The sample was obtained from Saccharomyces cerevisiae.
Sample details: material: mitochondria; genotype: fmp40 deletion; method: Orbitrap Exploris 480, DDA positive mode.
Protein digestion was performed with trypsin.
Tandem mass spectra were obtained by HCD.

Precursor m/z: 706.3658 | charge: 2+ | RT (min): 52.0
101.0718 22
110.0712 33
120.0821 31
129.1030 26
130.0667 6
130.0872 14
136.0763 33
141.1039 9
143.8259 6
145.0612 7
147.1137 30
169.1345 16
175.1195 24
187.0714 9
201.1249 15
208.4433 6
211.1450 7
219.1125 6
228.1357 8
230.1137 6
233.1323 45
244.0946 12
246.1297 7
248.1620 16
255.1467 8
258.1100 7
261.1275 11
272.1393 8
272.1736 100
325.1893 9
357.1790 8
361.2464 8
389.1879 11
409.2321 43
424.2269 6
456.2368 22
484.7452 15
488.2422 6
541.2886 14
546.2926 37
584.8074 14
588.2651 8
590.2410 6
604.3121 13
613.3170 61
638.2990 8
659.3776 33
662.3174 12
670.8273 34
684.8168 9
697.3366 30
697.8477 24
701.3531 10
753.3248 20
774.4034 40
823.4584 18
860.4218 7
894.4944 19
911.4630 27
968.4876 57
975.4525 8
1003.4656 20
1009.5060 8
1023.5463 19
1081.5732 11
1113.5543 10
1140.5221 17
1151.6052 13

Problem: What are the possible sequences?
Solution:
#1 M(ox)LQEAFESVITK: almost certain, 99%

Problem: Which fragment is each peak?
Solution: 147.1137: y1; 248.1620: y2; 361.2464: y3; 823.4584: y7; 894.4944: y8; 1023.5463: y9; 1151.6052: y10; 261.1275: b2; 389.1879: b3; 129.1030: y1-H2O; 130.0872: y1-NH3; 659.3776: y6-NH3; 325.1893: b3-CH4SO; 233.1323: a2; 697.8477: precursor-NH3++; 101.0718: Q immonium; 120.0821: F immonium

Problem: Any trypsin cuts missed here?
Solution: Missed sites: 0.

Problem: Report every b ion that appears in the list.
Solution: b2 and b3.

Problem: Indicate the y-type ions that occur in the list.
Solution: y1, y2, y3, y7, y8, y9 and y10.